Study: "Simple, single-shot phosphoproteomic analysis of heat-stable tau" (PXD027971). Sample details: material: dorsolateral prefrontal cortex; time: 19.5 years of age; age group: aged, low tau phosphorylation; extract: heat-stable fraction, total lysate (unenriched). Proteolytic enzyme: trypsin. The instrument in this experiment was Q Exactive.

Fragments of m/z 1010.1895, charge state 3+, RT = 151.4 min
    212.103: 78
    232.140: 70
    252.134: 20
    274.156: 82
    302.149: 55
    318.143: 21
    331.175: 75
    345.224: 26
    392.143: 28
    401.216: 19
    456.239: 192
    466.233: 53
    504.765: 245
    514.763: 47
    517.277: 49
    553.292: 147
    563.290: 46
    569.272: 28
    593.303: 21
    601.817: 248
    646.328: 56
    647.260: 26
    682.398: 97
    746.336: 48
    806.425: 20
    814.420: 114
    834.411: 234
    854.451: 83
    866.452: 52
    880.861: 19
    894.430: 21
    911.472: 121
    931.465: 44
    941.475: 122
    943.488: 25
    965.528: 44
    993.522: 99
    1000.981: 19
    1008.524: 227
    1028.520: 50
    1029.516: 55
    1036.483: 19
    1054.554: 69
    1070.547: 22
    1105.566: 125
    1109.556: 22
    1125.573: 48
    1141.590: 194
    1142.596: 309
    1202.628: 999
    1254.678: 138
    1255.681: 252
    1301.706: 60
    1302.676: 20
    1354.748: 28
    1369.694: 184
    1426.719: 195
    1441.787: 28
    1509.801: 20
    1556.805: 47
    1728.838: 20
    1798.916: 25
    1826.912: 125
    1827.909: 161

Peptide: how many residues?
31 residues long.

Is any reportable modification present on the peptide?
No, none to report.

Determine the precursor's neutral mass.
Result 3027.547 Da; calc: (m/z − 1.00728) × 3.

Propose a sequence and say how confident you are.
GPYPPGPPAPPPPFGPGFVPPPPPAPYGPGR
Est. probability: 90%
Could also be: PGYPPGPPAPPPPFGPGFVPPPPPAPYGPGR [5%]

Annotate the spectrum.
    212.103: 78 internal GPG
    232.140: 70 y2
    252.134: 20 internal PPG
    274.156: 82 ?
    302.149: 55 internal PFG
    318.143: 21 b3
    331.175: 75 ?
    345.224: 26 ?
    392.143: 28 ?
    401.216: 19 internal PGFV
    456.239: 192 y9++
    466.233: 53 ?
    504.765: 245 y10++
    514.763: 47 ?
    517.277: 49 internal PPGPPA
    553.292: 147 y11++
    563.290: 46 ?
    569.272: 28 b6
    593.303: 21 y12-NH3++
    601.817: 248 y12++
    646.328: 56 y6
    647.260: 26 ?
    682.398: 97 ?
    746.336: 48 ?
    806.425: 20 ?
    814.420: 114 y8
    834.411: 234 b9
    854.451: 83 ?
    866.452: 52 ?
    880.861: 19 ?
    894.430: 21 ?
    911.472: 121 y9
    931.465: 44 b10
    941.475: 122 ?
    943.488: 25 ?
    965.528: 44 ?
    993.522: 99 ?
    1000.981: 19 ?
    1008.524: 227 y10
    1028.520: 50 b11
    1029.516: 55 b11 isotope
    1036.483: 19 ?
    1054.554: 69 ?
    1070.547: 22 ?
    1105.566: 125 y11
    1109.556: 22 ?
    1125.573: 48 b12
    1141.590: 194 ?
    1142.596: 309 ?
    1202.628: 999 y12
    1254.678: 138 ?
    1255.681: 252 ?
    1301.706: 60 y13
    1302.676: 20 ?
    1354.748: 28 ?
    1369.694: 184 b14
    1426.719: 195 b15
    1441.787: 28 ?
    1509.801: 20 ?
    1556.805: 47 ?
    1728.838: 20 ?
    1798.916: 25 a19
    1826.912: 125 b19
    1827.909: 161 b19 isotope

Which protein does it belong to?
Uncharacterized protein (EGK_15821, G7MT57, Macaca mulatta), residues 28 to 58.

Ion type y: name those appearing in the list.
y2, y6, y8, y9, y10, y11, y12 and y13.

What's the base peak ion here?
m/z 1202.628, ion y12, the last 12 residues (PPPPPAPYGPGR), charge 1+.

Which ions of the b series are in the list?
b3, b6, b9, b10, b11, b12, b14, b15 and b19.